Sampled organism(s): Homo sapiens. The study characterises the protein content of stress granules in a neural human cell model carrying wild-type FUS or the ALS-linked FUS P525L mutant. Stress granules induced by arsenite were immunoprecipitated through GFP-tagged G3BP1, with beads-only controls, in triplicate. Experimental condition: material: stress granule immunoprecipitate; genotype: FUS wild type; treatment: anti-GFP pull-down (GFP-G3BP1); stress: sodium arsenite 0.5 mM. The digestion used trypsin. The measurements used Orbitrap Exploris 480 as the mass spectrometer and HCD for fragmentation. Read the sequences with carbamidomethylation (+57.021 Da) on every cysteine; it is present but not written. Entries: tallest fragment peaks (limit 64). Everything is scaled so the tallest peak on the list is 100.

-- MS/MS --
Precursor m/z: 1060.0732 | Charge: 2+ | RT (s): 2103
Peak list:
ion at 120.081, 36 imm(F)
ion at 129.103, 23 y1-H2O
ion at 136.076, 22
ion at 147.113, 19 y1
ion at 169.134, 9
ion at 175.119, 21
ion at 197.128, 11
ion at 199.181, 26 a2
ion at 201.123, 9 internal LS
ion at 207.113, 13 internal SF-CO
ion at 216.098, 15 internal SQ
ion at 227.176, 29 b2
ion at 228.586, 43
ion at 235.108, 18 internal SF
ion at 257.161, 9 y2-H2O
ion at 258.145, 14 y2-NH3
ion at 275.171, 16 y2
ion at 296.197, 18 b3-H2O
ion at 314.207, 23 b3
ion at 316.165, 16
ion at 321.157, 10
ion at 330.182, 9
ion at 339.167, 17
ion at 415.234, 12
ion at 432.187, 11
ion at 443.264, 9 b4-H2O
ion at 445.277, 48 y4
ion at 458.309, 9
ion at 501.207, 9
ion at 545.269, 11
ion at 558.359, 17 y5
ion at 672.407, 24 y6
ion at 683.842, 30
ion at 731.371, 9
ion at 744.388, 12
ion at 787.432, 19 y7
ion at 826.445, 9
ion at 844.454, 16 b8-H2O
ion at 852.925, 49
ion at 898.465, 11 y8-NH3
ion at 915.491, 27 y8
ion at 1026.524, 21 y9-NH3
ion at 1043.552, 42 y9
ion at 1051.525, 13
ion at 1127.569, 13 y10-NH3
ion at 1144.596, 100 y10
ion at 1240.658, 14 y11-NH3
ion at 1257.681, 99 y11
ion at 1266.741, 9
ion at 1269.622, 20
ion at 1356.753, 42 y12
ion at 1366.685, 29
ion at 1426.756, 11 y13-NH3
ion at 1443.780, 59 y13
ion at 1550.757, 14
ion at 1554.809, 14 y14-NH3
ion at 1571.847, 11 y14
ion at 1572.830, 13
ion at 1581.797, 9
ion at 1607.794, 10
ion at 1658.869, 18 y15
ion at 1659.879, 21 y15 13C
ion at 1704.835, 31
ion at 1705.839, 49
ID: LLSFSQSVLTQQDNLGLQK, 99%
Modified residues: none
Elemental formula: C93H155N25O31
Calculated monoisotopic mass: 2118.1321 Da
Share of listed intensity explained: 64%
Species: Homo sapiens
Precursor neutral mass: 2118.132 Da